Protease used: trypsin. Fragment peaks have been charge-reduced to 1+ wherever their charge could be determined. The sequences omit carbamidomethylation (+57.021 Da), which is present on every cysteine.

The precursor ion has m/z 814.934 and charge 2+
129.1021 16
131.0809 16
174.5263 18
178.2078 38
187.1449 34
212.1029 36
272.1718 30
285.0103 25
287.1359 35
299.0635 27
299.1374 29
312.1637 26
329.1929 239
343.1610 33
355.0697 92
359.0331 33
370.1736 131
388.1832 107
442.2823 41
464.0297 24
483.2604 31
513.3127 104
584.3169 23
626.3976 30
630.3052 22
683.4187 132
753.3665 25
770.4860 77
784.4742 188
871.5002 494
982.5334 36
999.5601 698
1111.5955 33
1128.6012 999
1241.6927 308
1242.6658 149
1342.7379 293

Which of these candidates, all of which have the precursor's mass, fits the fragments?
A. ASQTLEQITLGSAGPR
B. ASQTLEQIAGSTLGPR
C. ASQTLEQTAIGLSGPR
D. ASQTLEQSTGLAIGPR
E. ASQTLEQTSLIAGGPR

D = ASQTLEQSTGLAIGPR. Compare the matched b and y ions: 10 for A, 11 for B, 10 for C, 15 for D and 11 for E.

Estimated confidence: 0.99
Fragment ions:
| m/z | ion |
|---|---|
| 272.1718 | y2 +PR |
| 329.1929 | y3 +G |
| 442.2823 | y4 +I |
| 513.3127 | y5 +A |
| 626.3976 | y6 +L |
| 683.4187 | y7 +G |
| 784.4742 | y8 +T |
| 871.5002 | y9 +S |
| 999.5601 | y10 +Q |
| 1128.6012 | y11 +E |
| 1241.6927 | y12 +L |
| 1342.7379 | y13 +T |
| 287.1359 | b3 +ASQ |
| 388.1832 | b4 +T |
| 630.3052 | b6 +LE |
| 312.1637 | y3-NH3 |
| 982.5334 | y10-NH3 |
| 370.1736 | b4-H2O |
| 483.2604 | b5-H2O |
| 131.0809 | a2 |